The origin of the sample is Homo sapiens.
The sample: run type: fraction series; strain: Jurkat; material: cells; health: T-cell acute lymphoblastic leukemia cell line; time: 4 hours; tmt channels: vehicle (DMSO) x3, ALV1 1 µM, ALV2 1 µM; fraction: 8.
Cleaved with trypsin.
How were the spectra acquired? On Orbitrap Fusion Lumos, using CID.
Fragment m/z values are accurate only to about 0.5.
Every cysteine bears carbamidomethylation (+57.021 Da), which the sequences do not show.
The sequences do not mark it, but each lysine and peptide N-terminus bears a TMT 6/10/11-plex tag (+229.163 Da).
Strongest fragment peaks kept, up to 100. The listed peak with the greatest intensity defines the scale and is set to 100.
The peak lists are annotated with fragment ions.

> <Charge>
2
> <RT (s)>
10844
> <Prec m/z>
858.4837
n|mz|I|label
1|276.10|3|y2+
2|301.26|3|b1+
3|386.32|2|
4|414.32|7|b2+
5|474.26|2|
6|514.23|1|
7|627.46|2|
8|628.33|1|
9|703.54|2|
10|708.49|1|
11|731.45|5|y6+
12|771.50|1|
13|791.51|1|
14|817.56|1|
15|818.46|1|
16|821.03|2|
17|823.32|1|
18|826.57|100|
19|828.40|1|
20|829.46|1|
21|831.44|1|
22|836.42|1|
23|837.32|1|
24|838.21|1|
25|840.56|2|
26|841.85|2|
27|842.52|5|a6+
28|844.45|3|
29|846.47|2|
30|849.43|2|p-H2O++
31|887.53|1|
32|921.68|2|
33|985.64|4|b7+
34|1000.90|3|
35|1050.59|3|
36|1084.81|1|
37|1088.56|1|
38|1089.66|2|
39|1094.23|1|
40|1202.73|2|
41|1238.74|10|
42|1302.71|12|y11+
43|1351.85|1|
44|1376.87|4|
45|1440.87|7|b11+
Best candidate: AIPM[Oxidation]LVDVLQDTR
Estimated confidence: firm
Molecular formula: C72[13C]4H131N18[15N]O23S
Theoretical neutral mass: 1714.9490 Da
Explained intensity: 22%
Cleavages seen: 4 of 12
Protein match: Deoxyhypusine hydroxylase (DOHH, Q9BU89)
Species: Homo sapiens
Order taken from the database: P3-D7, V8-D11, T12-R13